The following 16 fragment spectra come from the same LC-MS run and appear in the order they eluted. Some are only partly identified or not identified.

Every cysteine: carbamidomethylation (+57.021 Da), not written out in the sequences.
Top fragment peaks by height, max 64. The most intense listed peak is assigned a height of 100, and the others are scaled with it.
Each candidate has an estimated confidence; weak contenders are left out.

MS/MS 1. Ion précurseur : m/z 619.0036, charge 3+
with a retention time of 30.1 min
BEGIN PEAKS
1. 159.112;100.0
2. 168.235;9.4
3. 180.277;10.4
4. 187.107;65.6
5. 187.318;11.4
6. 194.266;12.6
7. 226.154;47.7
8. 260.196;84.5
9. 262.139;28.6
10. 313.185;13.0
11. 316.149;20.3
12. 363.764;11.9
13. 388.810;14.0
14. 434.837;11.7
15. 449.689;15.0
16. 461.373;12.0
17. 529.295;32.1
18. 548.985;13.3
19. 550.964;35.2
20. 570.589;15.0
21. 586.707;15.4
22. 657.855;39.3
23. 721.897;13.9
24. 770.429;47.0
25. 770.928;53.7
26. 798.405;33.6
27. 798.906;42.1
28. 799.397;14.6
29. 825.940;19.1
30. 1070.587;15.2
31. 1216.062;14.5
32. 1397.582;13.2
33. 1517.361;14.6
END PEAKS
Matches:
1) SVEPKPFDANKLGPDLK (fairly high)
Modifications: none
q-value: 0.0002
Organism: Mycolicibacterium smegmatis
Labelled peaks: y2 260.196, y5 529.295, y10 1070.587, y12++ 657.855, y13++ 721.897, y14++ 770.429, b2 187.107, b3 316.149, b15++ 798.405, y15-H2O++ 825.940, a2 159.112, int(PK) 226.154, y14++ isotope 770.928, b15++ isotope 798.906

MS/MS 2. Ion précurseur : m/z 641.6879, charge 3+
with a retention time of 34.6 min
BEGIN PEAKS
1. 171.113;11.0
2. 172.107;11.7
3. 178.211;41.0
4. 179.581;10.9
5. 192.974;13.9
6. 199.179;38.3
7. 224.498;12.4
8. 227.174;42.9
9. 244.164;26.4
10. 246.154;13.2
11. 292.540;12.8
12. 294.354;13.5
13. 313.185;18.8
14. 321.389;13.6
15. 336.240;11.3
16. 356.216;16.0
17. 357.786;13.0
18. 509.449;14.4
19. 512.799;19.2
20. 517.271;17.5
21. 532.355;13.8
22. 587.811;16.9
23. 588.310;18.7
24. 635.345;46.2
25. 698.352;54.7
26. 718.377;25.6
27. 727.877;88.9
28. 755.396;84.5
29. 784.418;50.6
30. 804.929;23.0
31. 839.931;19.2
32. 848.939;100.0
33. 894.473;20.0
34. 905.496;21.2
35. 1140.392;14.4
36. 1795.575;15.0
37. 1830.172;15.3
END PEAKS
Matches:
1) LLEIAGRPGNPVICTQGK (low)
Labelled peaks: y14++ 727.877, y15++ 784.418, y16++ 848.939, b2 227.174, b3 356.216, y16-H2O++ 839.931, a2 199.179

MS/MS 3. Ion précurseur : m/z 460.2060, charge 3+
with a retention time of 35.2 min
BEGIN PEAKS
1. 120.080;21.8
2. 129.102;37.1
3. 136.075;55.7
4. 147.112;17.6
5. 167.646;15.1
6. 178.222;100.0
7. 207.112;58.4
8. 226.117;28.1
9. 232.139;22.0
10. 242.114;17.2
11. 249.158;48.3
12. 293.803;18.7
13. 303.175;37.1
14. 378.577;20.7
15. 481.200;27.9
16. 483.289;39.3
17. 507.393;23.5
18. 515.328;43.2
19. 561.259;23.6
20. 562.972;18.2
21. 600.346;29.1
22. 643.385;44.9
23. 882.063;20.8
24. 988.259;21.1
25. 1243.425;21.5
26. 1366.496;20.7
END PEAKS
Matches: unknown

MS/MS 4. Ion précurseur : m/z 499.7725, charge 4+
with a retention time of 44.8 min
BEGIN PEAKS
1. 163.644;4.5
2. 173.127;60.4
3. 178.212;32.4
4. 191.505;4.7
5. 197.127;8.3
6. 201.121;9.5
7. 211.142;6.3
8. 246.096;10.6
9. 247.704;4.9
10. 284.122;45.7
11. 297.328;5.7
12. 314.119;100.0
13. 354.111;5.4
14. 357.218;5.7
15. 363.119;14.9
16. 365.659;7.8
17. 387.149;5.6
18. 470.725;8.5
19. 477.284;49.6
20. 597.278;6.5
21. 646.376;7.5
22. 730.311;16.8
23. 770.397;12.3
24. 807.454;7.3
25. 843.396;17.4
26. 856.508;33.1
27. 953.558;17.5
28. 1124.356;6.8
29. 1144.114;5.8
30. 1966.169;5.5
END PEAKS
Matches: no confident match

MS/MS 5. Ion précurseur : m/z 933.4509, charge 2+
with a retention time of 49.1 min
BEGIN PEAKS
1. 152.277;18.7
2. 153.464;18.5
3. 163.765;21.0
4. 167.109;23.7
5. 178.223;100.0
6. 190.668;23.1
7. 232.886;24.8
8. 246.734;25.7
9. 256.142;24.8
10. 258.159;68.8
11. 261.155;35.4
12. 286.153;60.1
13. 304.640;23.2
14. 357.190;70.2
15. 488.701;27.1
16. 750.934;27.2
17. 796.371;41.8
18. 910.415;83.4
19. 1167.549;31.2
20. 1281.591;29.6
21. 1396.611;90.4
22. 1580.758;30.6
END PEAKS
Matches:
1) WVAIDNGSLNGMYVNGR (fairly high)
Modifications: none
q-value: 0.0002
Labelled peaks: y7 796.371, y8 910.415, y11 1167.549, y12 1281.591, y13 1396.611, b2 286.153, b3 357.190, a2 258.159

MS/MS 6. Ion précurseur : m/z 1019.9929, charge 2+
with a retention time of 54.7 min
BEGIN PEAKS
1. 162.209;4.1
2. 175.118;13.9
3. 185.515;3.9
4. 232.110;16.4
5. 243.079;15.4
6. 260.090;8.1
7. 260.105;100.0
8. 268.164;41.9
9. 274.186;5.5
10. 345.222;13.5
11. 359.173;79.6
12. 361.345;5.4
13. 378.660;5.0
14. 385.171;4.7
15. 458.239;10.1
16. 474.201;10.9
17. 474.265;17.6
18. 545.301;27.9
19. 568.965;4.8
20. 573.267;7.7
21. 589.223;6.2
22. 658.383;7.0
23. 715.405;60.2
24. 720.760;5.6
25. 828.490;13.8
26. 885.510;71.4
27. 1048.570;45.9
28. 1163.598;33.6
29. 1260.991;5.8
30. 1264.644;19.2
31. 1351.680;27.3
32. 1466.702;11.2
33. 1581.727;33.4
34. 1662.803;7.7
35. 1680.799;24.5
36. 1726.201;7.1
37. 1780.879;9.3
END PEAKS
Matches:
1) VCVVDDSTDYGLGLAEAVR (high)
Modifications: only the fixed ones
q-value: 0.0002
Labelled peaks: y1 175.118, y2 274.186, y3 345.222, y4 474.265, y5 545.301, y6 658.383, y7 715.405, y8 828.490, y9 885.510, y10 1048.570, y11 1163.598, y12 1264.644, y13 1351.680, y14 1466.702, y15 1581.727, y16 1680.799, b2 260.105, b3 359.173, b4 458.239, b5 573.267, a2 232.110, int(CVVD) 474.201

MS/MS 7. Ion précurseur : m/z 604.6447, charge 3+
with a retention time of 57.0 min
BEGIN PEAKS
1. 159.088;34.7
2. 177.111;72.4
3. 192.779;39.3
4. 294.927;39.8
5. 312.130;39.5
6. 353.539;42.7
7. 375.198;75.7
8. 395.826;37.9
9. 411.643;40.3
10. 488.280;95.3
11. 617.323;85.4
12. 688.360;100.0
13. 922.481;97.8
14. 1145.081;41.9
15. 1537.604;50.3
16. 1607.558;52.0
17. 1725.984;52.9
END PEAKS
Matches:
1) LPTPILGDDMAAEIAER (fairly high)
Modifications: none
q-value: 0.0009
Organism: Mycolicibacterium smegmatis
Labelled peaks: y3 375.198, y4 488.280, y5 617.323, y6 688.360, b9 922.481

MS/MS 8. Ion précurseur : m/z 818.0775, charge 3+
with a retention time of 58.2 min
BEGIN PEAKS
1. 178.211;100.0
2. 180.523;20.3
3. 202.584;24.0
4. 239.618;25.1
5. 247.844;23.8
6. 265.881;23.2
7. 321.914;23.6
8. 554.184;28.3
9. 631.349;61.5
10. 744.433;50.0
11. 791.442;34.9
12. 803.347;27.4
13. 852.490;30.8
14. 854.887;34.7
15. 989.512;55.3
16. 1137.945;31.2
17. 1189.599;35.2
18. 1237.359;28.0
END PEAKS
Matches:
1) SSGPPPIVDADEVGAANMILTNGAR (low)
Labelled peaks: y6 631.349, y7 744.433, y9 989.512

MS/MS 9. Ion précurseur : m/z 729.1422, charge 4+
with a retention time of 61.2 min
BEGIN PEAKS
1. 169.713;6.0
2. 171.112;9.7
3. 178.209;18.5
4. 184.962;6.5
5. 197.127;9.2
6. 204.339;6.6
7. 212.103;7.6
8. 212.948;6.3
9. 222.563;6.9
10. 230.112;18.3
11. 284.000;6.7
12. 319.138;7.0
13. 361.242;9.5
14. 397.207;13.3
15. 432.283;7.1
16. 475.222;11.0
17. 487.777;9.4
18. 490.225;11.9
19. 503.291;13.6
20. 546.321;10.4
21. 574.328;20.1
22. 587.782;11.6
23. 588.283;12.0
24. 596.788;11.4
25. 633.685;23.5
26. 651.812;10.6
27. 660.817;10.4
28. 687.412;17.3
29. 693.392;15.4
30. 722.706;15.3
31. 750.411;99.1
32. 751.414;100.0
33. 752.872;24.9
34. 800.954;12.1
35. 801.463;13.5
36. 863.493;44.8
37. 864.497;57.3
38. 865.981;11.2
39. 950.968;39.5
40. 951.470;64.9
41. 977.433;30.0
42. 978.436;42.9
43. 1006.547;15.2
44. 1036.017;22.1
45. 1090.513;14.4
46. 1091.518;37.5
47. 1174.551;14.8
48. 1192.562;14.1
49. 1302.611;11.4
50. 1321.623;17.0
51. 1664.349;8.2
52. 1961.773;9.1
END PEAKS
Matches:
1) RLIEDYERESNVPLADIAAALAVQTR (low)
Labelled peaks: y4 503.291, y5 574.328, y6 687.412, b12++ 752.872, b16++ 950.968, b16++ isotope 951.470
Likely also present: IGEYYHDVLTQLGFNATLK, charge 3, m/z 728.05; its peaks: b2 171.112, y3 361.242, y4 432.283, y5 546.321, y6 693.392, y7 750.411, y8 863.493, b8 977.433, b9 1090.513

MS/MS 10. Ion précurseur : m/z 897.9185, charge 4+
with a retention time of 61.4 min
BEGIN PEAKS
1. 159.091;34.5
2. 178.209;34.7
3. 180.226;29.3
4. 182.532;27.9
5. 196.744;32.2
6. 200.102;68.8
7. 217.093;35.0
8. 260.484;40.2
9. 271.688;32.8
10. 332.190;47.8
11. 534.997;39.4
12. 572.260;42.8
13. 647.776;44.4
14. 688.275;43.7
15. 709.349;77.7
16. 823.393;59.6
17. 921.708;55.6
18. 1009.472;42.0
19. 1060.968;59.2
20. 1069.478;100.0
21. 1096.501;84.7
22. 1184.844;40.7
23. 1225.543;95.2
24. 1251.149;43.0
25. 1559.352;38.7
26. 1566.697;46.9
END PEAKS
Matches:
1) AQETAAPIAESHGLSIDTDDDLIESWNTFEGQK (fairly high)
Modifications: none
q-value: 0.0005
Organism: Mycolicibacterium smegmatis
Labelled peaks: y3 332.190, y6 709.349, y7 823.393, y8 1009.472, y9 1096.501, y10 1225.543, b2 200.102, b6 572.260, b21++ 1069.478, b21-NH3++ 1060.968, immonium W 159.091

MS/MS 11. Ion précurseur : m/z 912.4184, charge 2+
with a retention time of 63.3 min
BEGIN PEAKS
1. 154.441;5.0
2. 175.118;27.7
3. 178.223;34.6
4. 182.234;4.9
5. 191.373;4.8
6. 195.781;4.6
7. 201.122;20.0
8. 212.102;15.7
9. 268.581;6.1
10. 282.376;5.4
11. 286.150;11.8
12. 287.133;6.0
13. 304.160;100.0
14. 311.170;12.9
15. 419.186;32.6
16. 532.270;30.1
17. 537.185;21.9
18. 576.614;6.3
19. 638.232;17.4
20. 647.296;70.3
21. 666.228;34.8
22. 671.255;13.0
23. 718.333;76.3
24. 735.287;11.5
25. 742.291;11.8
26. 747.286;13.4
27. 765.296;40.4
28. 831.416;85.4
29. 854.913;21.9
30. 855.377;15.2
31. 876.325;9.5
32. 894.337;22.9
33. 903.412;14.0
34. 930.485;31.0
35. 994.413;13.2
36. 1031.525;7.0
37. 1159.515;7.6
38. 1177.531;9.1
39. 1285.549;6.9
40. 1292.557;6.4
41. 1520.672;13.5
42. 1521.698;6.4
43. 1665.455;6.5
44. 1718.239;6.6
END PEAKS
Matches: no confident match

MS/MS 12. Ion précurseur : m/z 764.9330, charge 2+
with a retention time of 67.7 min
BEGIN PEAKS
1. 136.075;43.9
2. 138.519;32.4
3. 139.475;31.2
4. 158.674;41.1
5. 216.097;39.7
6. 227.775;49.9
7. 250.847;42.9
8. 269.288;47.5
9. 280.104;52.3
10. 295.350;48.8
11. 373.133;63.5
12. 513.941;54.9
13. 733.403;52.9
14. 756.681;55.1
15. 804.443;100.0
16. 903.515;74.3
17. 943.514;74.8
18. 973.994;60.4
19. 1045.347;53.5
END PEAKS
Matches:
1) NVLDALVADTGLTVK (low)
Labelled peaks: y7 733.403, y8 804.443, y9 903.515

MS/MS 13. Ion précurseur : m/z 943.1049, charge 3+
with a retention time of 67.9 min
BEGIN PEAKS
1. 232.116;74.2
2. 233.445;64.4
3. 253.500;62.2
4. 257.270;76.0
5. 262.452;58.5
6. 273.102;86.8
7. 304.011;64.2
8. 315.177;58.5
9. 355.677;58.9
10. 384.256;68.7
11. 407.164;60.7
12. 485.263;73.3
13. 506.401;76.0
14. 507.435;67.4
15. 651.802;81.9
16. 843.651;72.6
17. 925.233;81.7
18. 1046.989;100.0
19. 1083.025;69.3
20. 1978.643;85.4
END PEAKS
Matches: no confident match

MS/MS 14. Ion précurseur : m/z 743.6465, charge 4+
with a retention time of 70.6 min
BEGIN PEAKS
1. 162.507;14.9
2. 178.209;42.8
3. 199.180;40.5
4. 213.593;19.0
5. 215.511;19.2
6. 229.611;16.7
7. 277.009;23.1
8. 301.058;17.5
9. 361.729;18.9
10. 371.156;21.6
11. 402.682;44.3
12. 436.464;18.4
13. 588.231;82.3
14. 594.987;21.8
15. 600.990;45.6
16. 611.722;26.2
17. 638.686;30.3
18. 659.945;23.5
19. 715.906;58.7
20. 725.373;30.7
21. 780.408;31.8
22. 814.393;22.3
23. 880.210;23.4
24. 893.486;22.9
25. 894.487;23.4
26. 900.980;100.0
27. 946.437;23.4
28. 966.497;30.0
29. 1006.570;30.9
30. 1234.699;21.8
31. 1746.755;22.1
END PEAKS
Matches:
1) ILPVEDM[Oxidation]PFLPDGTPVDIILNTHGVPR (fairly high)
Modifications: oxidation on M7
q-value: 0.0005
Organism: Mycolicibacterium smegmatis
Labelled peaks: y7 780.408, y8 893.486, y9 1006.570, y11 1234.699, y13++ 715.906, y17++ 900.980, y17+++ 600.990, y18+++ 638.686, b7 814.393, a2 199.180, int(PDGT) 371.156, int(PVEDM[Oxidation]) 588.231, y8 isotope 894.487

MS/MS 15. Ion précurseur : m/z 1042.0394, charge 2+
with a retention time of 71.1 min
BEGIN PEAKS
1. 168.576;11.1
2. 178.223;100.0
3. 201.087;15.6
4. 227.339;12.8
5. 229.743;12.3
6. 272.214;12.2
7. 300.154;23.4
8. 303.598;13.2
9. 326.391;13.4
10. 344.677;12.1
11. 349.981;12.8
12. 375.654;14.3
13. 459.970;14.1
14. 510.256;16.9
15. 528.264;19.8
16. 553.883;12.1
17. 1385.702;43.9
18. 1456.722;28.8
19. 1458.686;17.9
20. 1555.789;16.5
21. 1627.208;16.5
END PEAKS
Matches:
1) EVAEVVAPILGWSVEDVDR (low)
Labelled peaks: y12 1385.702, y13 1456.722, y14 1555.789, b3 300.154, b5 528.264, b5-H2O 510.256

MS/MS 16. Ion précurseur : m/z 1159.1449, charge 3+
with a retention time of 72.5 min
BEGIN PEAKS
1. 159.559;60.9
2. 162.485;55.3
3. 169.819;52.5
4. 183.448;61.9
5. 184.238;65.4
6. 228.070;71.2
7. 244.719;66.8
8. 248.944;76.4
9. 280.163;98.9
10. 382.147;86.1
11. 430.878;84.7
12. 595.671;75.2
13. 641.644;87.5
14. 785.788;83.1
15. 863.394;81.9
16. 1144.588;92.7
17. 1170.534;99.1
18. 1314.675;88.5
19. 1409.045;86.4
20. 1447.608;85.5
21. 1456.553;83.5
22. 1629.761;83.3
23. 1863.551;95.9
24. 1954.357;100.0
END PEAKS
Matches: no peptide assigned

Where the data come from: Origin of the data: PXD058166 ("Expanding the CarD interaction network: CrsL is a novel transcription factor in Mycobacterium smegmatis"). Source species: Mycolicibacterium smegmatis. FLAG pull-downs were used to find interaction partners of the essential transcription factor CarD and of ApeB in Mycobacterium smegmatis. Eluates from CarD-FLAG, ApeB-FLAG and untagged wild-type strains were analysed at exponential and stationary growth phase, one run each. The sample: material: cells; genotype: CarD-FLAG; treatment: anhydrotetracycline induction; dose: 1 ng/mL anhydrotetracycline; time: stationary phase (24 h); medium: Middlebrook 7H9 with 0.2% glycerol and 0.05% Tween 80; extract: anti-FLAG immunoprecipitation eluate. Enzyme: trypsin. Fragmentation was carried out by HCD, with Orbitrap Fusion Lumos as the instrument.